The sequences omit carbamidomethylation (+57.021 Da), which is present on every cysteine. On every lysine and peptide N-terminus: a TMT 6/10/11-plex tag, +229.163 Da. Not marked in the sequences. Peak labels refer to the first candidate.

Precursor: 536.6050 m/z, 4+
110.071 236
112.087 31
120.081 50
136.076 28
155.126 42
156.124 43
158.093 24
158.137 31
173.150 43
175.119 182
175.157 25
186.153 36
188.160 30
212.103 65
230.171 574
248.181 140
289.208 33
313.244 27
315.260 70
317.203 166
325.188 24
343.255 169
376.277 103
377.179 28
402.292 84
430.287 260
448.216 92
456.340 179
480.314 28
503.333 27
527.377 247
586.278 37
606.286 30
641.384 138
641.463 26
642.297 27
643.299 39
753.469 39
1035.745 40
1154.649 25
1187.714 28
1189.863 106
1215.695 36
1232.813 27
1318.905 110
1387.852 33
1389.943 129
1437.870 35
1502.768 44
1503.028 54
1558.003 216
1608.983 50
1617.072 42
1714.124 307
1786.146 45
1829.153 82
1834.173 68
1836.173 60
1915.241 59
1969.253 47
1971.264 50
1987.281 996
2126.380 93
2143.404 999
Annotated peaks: 376.277 (y(1) +K); 1189.863 (y(4) +VKK); 1318.905 (y(5) +E); 1389.943 (y(6) +A); 1503.028 (y(7) +L); 1617.072 (y(8) +N); 1714.124 (y(9) +P); 317.203 (b(1) +S); 430.287 (b(2) +I); 641.384 (b(4) +PN); 289.208 (a(1)); 402.292 (a(2)); 2143.404 (precursor); 325.188 (internal IPN); 230.171 (cleaved tag)
Best candidate: SIPNLAEVKKK
Confidence: 99%
Other candidates: nothing close
Elemental formula: C87[13C]16H179N19[15N]4O24; Monoisotopic mass: 2142.3912 Da; Precursor error: -0.1 ppm; Explained intensity: 43%; Bonds covered: 8 of 10; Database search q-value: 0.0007; Observed mass: 2142.391 Da

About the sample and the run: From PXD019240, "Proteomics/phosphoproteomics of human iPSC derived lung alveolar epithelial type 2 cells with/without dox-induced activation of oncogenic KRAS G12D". Sample organism: Homo sapiens. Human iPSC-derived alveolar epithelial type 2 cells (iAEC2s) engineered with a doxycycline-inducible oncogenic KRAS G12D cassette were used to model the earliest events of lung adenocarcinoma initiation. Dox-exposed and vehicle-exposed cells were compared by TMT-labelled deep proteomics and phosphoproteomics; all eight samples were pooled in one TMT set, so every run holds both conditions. Sample conditions: strain: iPSC line with NKX2-1 GFP and SFTPC tdTomato reporters; material: iPSC-derived alveolar epithelial type 2 cells; genotype: doxycycline-inducible KRAS G12D in AAVS1; extract: whole proteome; tmt mix: doxycycline vs vehicle. Enzyme used for proteolysis: trypsin. Instrument = Q Exactive HF-X. Charge deconvolution was applied to those fragments whose charge was readable.